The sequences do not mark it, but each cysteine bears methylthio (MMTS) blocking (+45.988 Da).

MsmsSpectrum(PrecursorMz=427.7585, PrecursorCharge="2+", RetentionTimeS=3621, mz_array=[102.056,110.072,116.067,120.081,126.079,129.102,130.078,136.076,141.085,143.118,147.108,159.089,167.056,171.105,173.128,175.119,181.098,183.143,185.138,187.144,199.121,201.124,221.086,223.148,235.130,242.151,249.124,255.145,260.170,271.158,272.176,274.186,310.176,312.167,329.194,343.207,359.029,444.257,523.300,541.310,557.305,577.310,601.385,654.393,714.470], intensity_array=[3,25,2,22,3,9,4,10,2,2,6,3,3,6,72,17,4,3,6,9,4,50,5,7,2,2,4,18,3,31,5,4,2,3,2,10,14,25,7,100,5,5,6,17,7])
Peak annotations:
- y(1) +R, 175.119
- y(3) +AP, 343.207
- y(4) +T, 444.257
- y(5) +P, 541.310
- y(5)^2, 271.158
- y(6) +L, 654.393
- b(2) +SL, 201.124
- y(2)-NH3, 255.145
- y(5)-H2O, 523.300
- a(2), 173.128
Peptide: SLLPTAPR (99%)
Mods: none
Formula: C38H67N11O11
Calculated monoisotopic mass: 853.5022 Da
Intensity explained: 63%
Bonds covered: 5 of 7
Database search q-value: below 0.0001
Observed mass: 853.502 Da
Order not shown by the fragments: S1-L2, A6-P7

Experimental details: Species: Gallus gallus. Sample conditions: strain: specific-pathogen-free White Leghorn; material: spleen; time: 4 days post-infection. Digestion was done with trypsin. Acquisition was done on Q Exactive.